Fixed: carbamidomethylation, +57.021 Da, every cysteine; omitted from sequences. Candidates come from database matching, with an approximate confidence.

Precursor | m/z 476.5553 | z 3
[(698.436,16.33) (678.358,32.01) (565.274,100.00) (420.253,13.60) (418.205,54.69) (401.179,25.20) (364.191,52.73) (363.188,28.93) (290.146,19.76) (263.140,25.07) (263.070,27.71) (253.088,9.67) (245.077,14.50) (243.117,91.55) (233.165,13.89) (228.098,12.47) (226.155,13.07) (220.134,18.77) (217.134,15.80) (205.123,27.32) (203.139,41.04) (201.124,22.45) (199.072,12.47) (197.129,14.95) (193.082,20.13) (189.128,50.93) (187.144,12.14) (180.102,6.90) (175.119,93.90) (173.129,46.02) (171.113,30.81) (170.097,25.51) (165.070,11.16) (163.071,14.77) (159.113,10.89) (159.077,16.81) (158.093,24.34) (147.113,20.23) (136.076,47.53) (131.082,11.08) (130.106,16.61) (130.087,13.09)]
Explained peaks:
- a(2), 131.082
- y(1)-NH3, 158.093
- b(2), 159.077
- y(1), 175.119
- b(3)-H2O, 228.098
- y(2), 290.146
- y(3)-NH3, 401.179
- y(3), 418.205
- y(4), 565.274
- y(5), 678.358
Candidates: {"ASSIM[+15.9949]DELFQDR": 0.99}
PTMs: oxidation on M5 | Chemical formula: C59H94N16O23S | Precursor mass error: +3.0 ppm | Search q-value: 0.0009 | Protein: Clusterin (CLU, Q29482) | Organism: Equus caballus | Residues the ladder does not order: A1-S2, S3-E7

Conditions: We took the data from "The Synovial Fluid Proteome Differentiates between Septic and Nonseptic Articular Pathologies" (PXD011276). The biological source of the sample is Equus caballus. The sample: material: synovial fluid; health: healthy; collection: post mortem, abattoir; extract: ProteoMiner low-abundance protein enrichment, on-bead tryptic digest. The proteins had been digested by trypsin. For these measurements the instrument was Q Exactive.